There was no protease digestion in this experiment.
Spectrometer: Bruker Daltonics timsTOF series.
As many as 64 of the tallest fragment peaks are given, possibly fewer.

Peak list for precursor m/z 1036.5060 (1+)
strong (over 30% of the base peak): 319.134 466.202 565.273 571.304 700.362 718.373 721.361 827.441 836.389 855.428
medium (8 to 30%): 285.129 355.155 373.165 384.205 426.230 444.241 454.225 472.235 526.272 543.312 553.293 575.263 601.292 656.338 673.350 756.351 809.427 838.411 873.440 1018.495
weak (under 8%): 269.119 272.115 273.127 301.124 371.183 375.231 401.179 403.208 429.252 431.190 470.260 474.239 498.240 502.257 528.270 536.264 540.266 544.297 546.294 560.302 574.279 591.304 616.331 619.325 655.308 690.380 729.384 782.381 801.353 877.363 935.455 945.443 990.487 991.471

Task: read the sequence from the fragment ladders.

From precursor m/z 1036.5060 and charge 1+, the neutral mass comes to 1035.499 Da.

y series (read from the C-terminus; start 19.018, water plus a proton):
y2 319.134: +300.116 = perhaps H + Y, or N + W (order unknown)
y3 466.202: +147.068 = F
y4 565.273: +99.071 = V
y ion 721.361: +156.088 = perhaps R, or G + V (order unknown)
y ion 836.389: +115.028 = D
y ion 935.455: +99.066 = V
The last y ion falls 101.05 short of MH+, which corresponds to T

With a proton (1.007) as the starting point, the b ladder from the N-terminus reads:
b ion 373.165: +372.158 = possibly W + W
b ion 472.235: +99.070 = V
b ion 571.304: +99.069 = V
b ion 718.373: +147.069 = F
b ion 855.428: +137.055 = H
Delta mass, final b ion to full peptide (MH+ minus water): 163.07 = Y

b 373.165 plus y 721.361 differs from the neutral mass plus two protons by 57.01 = G

For the matched peptide, TVDGVVFHY, the calculated mass is 1035.503 Da.

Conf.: secure
Assigned peaks: y2 +HY at 319.134; y3 +F at 466.202; y4 +V at 565.273; y6 +GV at 721.361; y7 +D at 836.389; y8 +V at 935.455; b4 at 373.165; b5 +V at 472.235; b6 +V at 571.304; b7 +F at 718.373; b8 +H at 855.428; y2-H2O at 301.124; b4-H2O at 355.155; b5-H2O at 454.225; b6-H2O at 553.293; b7-H2O at 700.362; a5 at 444.241; a6 at 543.312; a7 at 690.380; a8 at 827.441; prec-H2O at 1018.495; internal FH at 285.129; internal VFH at 384.205